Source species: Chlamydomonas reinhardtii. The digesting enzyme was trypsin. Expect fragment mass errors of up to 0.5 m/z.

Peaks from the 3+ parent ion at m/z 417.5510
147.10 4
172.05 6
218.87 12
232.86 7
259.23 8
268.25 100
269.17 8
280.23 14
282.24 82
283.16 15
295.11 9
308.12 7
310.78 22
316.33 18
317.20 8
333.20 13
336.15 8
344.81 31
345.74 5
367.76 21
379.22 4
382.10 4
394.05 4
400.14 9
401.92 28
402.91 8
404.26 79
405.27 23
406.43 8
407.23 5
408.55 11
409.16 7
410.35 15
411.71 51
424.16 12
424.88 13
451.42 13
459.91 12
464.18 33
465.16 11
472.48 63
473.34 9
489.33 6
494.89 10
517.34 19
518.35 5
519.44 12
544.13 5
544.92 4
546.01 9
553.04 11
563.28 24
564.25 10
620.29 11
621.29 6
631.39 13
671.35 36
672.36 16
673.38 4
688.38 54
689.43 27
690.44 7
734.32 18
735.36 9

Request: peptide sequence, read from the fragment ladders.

Precursor record: m/z 417.5510 | charge 3+ | neutral mass 1249.631 Da.

y series, read from the C-terminus, beginning at water plus a proton (19.018):
y1 147.10: +128.08 = K/Q
y2 333.20: +186.10 = W
y3 404.26: +71.06 = A
y4 517.34: +113.08 = L/I
y5 631.39: +114.05 = N
y6 688.38: +56.99 = G
The last y ion falls 562.26 short of MH+, which corresponds to residues not identified by this step

b ladder as read from the N-terminus, with a proton (1.007) as the base:
b ion 464.18: +463.17 = residues not identified by this step
b ion 563.28: +99.10 = V
b ion 620.29: +57.01 = G
b ion 734.32: +114.03 = N

So far the sequence reads [463.17]VGNLAW(K/Q), with masses in place of the unread parts. L is written for L/I.

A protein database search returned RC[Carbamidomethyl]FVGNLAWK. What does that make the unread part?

Gap 463.17 -> RC[Carbamidomethyl]F (463.200)
Peptide mass: 1249.639 Da (calculated).

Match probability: 99%
Peaks accounted for: 147.10 [y1]; 259.23 [y4(2+)]; 282.24 [b4(2+)]; 310.78 [b5(2+)]; 316.33 [y5(2+)]; 333.20 [y2]; 344.81 [y6(2+)]; 367.76 [b6(2+)]; 404.26 [y3]; 405.27 [y3 13C]; 411.71 [parent-H2O(3+)]; 424.16 [b7(2+)]; 459.91 [b8(2+)]; 464.18 [b3]; 465.16 [b3 13C]; 517.34 [y4]; 518.35 [y4 13C]; 553.04 [b9(2+)]; 563.28 [b4]; 564.25 [b4 13C]; 620.29 [b5]; 621.29 [b5 13C]; 631.39 [y5]; 688.38 [y6]; 689.43 [y6 13C]; 734.32 [b6]; 735.36 [b6 13C]